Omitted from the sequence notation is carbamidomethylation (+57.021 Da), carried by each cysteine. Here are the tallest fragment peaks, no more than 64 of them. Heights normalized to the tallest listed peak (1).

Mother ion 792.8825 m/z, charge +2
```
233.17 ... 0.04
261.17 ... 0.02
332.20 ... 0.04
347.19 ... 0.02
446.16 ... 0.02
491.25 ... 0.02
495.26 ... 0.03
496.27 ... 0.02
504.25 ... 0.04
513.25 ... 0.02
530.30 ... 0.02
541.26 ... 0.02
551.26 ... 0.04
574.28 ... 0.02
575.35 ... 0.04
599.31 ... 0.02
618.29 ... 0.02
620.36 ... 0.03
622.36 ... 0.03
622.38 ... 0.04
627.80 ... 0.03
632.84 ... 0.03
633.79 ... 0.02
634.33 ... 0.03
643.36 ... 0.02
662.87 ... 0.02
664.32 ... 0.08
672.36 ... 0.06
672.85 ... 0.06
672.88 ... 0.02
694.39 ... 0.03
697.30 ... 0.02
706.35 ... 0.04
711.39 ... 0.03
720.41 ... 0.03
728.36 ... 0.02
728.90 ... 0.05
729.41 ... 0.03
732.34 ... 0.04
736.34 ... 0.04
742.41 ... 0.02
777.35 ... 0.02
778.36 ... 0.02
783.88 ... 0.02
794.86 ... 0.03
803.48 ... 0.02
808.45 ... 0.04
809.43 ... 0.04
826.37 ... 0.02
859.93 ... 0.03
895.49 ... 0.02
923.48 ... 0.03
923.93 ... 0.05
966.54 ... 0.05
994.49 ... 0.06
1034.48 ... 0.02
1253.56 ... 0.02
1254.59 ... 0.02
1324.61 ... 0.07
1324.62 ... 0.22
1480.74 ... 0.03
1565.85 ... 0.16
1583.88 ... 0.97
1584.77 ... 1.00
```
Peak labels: 332.20: b3 | 347.19: y3 | 504.25: b5 | 541.26: y10++ | 618.29: y12-H2O++ | 622.36: y5 | 736.34: y14++ | 777.35: b8 | 783.88: precursor-H2O++ | 994.49: y9 | 1253.56: y12 | 1324.61: y13 | 1584.77: precursor
Putative IDs:
1. IFAGDSADGEKFAEK, 90%
Modifications: none | Formula: C70H105N17O25 | Monoisotopic mass: 1583.7468 Da | Error: +2.3 ppm | Explained intensity: 33% | Bonds covered: 8 of 14 | Precursor neutral mass: 1583.750 Da | Order taken from the database: G4-D5, A7-D8, G9-E10, K11-F12, A13-K15

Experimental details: Sample from Arabidopsis thaliana. Conditions of this sample: material: seedlings; time: 10 days; extract: anti-GFP immunoprecipitation. Proteins were digested with trypsin. The spectra come from timsTOF Pro, and fragmentation was by CID.